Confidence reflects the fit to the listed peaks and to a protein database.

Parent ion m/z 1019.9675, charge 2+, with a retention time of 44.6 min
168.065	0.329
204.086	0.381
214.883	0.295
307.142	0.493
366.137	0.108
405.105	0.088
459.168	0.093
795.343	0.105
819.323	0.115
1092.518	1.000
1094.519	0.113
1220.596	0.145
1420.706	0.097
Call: DVDEC[Carbamidomethyl]SLKPSIC[Carbamidomethyl]GTAVC[Carbamidomethyl]K (confidence 90%)
Matched intensity: 64%
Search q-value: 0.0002
Taxon: Homo sapiens
Neutral mass: 2037.920 Da
Residues whose order the peaks leave open: D1-E4, S6-L7, P9-I11, C12-V16, C17-K18
Peak annotations:
- y2, 307.142
- int DEC[Carbamidomethyl], 405.105
- b4, 459.168
- y7, 795.343
- b7, 819.323
- y10, 1092.518
- y11, 1220.596
- y13, 1420.706

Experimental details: This one is from Homo sapiens. Experimental condition: material: depleted plasma; time: baseline; treatment: none (pre-treatment); clinical group: axial spondyloarthritis, non-responder. The peptides result from digestion with trypsin. Data were collected on Q Exactive HF.